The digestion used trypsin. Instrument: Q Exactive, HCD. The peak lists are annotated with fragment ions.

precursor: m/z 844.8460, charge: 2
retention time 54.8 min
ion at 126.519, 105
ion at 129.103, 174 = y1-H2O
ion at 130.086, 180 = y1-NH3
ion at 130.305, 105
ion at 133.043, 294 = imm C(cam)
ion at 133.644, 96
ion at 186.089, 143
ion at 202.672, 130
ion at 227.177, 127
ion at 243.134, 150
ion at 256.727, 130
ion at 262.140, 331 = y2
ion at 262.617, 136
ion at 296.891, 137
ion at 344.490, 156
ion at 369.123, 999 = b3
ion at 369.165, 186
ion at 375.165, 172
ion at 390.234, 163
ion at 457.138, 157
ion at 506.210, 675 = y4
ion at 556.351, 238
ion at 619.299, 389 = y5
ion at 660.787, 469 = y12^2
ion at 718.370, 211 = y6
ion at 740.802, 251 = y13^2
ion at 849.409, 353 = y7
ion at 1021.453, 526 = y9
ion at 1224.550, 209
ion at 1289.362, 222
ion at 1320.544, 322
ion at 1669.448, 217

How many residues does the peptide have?
It contains 15 residues.

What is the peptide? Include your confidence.
(pyro)-QPC(cam)PSDGDMVIDEDK
Confidence: 99%
Other contenders: none

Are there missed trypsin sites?
Zero missed sites.

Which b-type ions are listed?
b3.

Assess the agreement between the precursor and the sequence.
Against the calculated m/z of 844.8426, the error is +4.1 ppm.

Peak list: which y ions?
y2, y4, y5, y6, y7, y9, y12 and y13.